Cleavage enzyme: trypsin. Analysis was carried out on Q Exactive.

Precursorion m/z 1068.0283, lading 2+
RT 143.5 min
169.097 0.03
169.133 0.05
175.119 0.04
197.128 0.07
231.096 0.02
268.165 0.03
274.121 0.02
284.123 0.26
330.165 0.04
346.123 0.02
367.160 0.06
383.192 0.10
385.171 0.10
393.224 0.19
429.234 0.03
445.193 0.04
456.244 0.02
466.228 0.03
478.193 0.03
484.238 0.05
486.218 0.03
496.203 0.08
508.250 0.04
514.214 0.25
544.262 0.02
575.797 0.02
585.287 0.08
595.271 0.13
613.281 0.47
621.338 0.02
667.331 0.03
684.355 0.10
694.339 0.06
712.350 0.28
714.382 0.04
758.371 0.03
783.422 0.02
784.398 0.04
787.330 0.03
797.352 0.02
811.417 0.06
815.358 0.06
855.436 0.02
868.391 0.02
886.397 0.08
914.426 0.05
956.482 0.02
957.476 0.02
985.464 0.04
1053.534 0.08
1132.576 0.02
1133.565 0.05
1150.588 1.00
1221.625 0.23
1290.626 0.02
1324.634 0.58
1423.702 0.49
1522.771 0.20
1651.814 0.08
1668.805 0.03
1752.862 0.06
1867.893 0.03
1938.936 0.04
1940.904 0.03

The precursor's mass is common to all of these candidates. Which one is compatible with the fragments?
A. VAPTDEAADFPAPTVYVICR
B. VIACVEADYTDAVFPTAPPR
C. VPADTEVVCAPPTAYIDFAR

Option C.

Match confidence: near certain
Ion assignments: internal PA = 169.10 | a2 = 169.13 | y1 = 175.12 | b2 = 197.13 | internal TE = 231.10 | b3 = 268.17 | internal VCA = 274.12 | internal PAD = 284.12 | internal TEV = 330.17 | internal DTE = 346.12 | b4 = 383.19 | internal PADT = 385.17 | y3 = 393.22 | internal TEVV = 429.23 | internal DTEV = 445.19 | a5 = 456.24 | b5-H2O = 466.23 | b5 = 484.24 | y4 = 508.25 | internal PADTE = 514.21 | y10(2+) = 575.80 | a6 = 585.29 | b6-H2O = 595.27 | b6 = 613.28 | y5 = 621.34 | a7 = 684.36 | b7-H2O = 694.34 | b7 = 712.35 | a8 = 783.42 | y6 = 784.40 | b8 = 811.42 | y7 = 855.44 | b9 = 914.43 | y8 = 956.48 | a10 = 957.48 | b10 = 985.46 | y9 = 1053.53 | y10-H2O = 1132.58 | y10-NH3 = 1133.57 | y10 = 1150.59 | y11 = 1221.63 | y12 = 1324.63 | y13 = 1423.70 | y14 = 1522.77 | y15 = 1651.81 | y16 = 1752.86 | y17 = 1867.89 | y18 = 1938.94